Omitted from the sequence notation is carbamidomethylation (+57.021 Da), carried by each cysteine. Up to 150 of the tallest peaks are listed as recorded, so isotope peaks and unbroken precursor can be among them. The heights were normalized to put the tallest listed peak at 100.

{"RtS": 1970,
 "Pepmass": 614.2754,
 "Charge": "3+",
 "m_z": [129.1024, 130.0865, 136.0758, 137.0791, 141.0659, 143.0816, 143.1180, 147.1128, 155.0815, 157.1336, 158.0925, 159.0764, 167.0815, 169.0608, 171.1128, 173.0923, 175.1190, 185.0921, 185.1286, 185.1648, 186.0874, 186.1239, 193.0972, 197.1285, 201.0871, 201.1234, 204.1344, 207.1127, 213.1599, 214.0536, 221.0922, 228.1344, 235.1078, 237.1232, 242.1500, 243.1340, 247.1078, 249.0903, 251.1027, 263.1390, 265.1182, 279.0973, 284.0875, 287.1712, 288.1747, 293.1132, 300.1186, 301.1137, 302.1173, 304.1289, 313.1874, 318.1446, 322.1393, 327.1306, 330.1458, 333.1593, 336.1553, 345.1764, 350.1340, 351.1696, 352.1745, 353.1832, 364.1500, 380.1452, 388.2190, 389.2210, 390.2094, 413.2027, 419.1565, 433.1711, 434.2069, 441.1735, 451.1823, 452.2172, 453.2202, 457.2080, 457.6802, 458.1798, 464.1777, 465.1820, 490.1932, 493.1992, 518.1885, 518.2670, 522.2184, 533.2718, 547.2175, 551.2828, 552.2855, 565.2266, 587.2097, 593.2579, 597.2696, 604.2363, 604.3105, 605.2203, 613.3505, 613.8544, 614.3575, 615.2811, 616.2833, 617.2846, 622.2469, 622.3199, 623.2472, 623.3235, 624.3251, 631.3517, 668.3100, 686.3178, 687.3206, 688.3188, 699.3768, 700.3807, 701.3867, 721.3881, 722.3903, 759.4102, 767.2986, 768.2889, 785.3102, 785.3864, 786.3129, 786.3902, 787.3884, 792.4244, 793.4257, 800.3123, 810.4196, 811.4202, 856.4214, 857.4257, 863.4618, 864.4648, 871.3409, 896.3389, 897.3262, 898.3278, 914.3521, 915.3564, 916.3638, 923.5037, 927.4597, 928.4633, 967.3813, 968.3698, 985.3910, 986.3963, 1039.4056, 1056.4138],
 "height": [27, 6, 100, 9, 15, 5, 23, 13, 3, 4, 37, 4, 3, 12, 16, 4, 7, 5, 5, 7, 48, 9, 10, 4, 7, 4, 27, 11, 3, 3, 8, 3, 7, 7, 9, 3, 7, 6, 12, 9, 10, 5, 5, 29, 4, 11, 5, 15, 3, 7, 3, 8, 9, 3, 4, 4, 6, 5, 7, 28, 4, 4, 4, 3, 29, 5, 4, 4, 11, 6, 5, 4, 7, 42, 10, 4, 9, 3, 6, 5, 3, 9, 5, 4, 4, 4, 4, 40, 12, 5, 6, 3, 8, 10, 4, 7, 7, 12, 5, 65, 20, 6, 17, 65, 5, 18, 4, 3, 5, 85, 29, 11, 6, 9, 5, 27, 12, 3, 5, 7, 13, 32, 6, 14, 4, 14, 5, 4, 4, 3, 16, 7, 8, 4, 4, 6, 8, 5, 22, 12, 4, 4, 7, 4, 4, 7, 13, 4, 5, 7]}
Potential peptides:
1. NADYTGYEAAVAYTM[+15.9949]GK [0.99]
Modified residues: oxidation on M15 | Elemental formula: C80H117N19O29S | Calculated monoisotopic mass: 1839.7985 Da | Precursor mass error: +3.2 ppm | Backbone bonds with an ion: 14 of 16 | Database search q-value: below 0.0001 | From protein: Major outer membrane protein OmpU (ompU, B6END2) | Measured neutral mass: 1839.804 Da | Order taken from the database: N1-A2, A12-Y13
Peak assignments: 147.11 y1, 204.13 y2, 351.17 y3, 452.22 y4, 686.32 y6, 785.39 y7, 856.42 y8, 927.46 y9, 186.09 b2, 301.11 b3, 464.18 b4, 565.23 b5, 622.25 b6, 785.31 b7, 914.35 b8, 985.39 b9, 129.10 y1-H2O, 130.09 y1-NH3, 186.12 y2-H2O, 287.17 y3-CH4SO, 333.16 y3-H2O, 388.22 y4-CH4SO, 434.21 y4-H2O, 551.28 y5-CH4SO, 597.27 y5-H2O, 622.32 y6-CH4SO, 668.31 y6-H2O, 721.39 y7-CH4SO, 792.42 y8-CH4SO, 863.46 y9-CH4SO, 169.06 b2-NH3, 284.09 b3-NH3, 547.22 b5-H2O, 604.24 b6-H2O, 605.22 b6-NH3, 767.30 b7-H2O, 768.29 b7-NH3, 896.34 b8-H2O, 897.33 b8-NH3, 967.38 b9-H2O, 968.37 b9-NH3, 1039.41 b10-NH3, 158.09 a2, 141.07 TG-H2O internal, 143.08 AA internal, 143.12 AV-CO internal, 159.08 TG internal, 171.11 AV internal, 173.09 EA-CO internal, 193.10 GY-CO internal, 201.09 EA internal, 207.11 AY-CO internal, 221.09 GY internal, 235.11 AY internal, 237.12 YT-CO internal, 242.15 AAV internal, 247.11 YT-H2O internal, 249.09 TM[+15.9949] internal, 251.10 DY-CO internal, 265.12 YT internal, 279.10 DY internal, 293.11 YE internal, 304.13 YTG-H2O internal, 313.19 AAVA internal, 318.14 AYT-H2O internal, 322.14 YTG internal, 336.16 AYT internal, 350.13 ADY internal, 364.15 YEA internal, 380.15 DYT internal, 451.18 ADYT internal, 136.08 immonium Y, 137.08 immonium Y isotope, 288.17 y3-CH4SO isotope, 302.12 b3 isotope, 352.17 y3 isotope, 389.22 y4-CH4SO isotope, 453.22 y4 isotope, 552.29 y5-CH4SO isotope, 623.25 b6 isotope, 623.32 y6-CH4SO isotope, 624.33 y6-CH4SO 2nd isotope, 687.32 y6 isotope, 688.32 y6 2nd isotope, 722.39 y7-CH4SO isotope, 786.31 b7 isotope, 786.39 y7 isotope, 787.39 y7 2nd isotope, 793.43 y8-CH4SO isotope, 857.43 y8 isotope, 864.46 y9-CH4SO isotope, 898.33 b8-NH3 isotope, 915.36 b8 isotope, 916.36 b8 2nd isotope, 928.46 y9 isotope, 986.40 b9 isotope

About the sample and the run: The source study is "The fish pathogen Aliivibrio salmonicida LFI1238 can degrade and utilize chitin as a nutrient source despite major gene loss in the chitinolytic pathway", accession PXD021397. The material is from Aliivibrio salmonicida LFI1238. Recorded for this sample: strain: LFI1238; medium: minimal medium with 1% beta-chitin as sole carbon source; time: mid-exponential phase. Cleavage enzyme: trypsin. Acquisition details: instrument Q Exactive, fragmentation HCD.